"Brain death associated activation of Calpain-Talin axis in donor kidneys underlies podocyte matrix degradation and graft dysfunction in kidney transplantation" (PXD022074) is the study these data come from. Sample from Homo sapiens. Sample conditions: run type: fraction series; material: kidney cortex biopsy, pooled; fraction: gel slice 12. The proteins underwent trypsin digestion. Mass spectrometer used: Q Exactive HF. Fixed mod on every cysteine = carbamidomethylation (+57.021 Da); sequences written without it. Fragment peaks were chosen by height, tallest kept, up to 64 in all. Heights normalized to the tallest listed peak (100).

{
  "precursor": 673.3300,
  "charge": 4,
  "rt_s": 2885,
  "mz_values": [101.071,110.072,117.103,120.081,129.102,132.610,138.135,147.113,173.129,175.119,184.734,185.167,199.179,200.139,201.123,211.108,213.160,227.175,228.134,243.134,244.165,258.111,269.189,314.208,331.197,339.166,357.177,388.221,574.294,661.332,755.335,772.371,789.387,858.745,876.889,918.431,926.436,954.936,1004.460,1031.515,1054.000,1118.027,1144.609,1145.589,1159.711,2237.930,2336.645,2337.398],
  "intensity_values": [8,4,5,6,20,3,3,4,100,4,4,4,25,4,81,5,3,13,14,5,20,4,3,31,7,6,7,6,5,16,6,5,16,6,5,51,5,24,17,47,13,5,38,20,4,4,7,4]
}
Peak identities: 101.071: immonium Q | 175.119: y1 | 200.139: a2 | 211.108: b2-NH3 | 228.134: b2 | 339.166: b3-H2O | 357.177: b3 | 755.335: y12²⁺ | 876.889: y14²⁺ | 926.436: y15²⁺ | 954.936: y16²⁺ | 1004.460: y17²⁺ | 1054.000: y18²⁺ | 1118.027: y19²⁺
Peptide call: VQEVQVVGVKDDRMGEEICACIR
ID confidence: highly likely, 90%
Modified residues: only the fixed ones
Chemical formula: C110H188N34O38S3
Explained intensity: 18%
Bonds covered: 10 of 22
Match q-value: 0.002
Protein's organism: Homo sapiens
Precursor neutral mass: 2689.291 Da
Probable second peptide in the scan: TVIIEQSWGSPK (2+, m/z 672.86): 147.113: y1 | 201.123: b2 | 244.165: y2 | 314.208: b3 | 331.197: y3 | 388.221: y4 | 574.294: y5 | 661.332: y6 | 789.387: y7 | 918.431: y8 | 1031.515: y9